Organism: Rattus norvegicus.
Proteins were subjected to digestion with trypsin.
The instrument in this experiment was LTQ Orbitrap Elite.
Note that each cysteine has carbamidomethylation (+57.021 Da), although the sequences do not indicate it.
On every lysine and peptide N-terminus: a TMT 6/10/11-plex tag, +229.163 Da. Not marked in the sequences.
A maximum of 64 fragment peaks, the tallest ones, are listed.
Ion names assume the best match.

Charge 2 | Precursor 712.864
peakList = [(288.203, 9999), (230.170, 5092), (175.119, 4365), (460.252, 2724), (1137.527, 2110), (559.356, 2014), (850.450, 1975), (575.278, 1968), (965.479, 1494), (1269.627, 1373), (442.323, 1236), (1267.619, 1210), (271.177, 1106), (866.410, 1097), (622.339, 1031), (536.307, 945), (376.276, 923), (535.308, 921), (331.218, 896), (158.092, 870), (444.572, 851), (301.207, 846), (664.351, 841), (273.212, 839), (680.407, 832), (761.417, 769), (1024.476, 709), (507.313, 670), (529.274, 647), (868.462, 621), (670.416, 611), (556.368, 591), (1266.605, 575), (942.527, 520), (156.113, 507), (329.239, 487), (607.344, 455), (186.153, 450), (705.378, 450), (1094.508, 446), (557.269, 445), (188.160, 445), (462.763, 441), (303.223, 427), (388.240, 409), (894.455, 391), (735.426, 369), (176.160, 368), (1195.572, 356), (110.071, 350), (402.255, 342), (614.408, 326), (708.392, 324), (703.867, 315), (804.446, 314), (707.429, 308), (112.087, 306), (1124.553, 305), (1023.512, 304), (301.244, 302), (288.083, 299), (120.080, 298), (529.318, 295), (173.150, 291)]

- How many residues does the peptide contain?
  It has 11 residues.

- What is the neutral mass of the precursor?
  First m/z − 1.00728, then × 2: 1423.713 Da.

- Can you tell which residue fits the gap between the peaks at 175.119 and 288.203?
  Peak-to-peak difference 113.084; matches leucine or isoleucine (L/I), residue mass 113.084.

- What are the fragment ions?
  112.087: R-17 immonium
120.080: F immonium
158.092: y1-17
175.119: y1
230.170: tag ion
271.177: y2-17
288.083: internal DN(deam)G
288.203: y2
303.223: a1
331.218: b1
388.240: b2
460.252: y4
507.313: a3
535.308: b3
557.269: y5-18
575.278: y5
622.339: b4
707.429: a5
735.426: b5
850.450: b6
965.479: b7
1094.508: y10
1137.527: b9

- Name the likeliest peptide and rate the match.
  TGFSLDN(deam)GDLR
ID confidence: firm, 99%

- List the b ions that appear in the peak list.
  b1, b2, b3, b4, b5, b6, b7 and b9.

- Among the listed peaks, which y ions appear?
  y1, y2, y4, y5 and y10.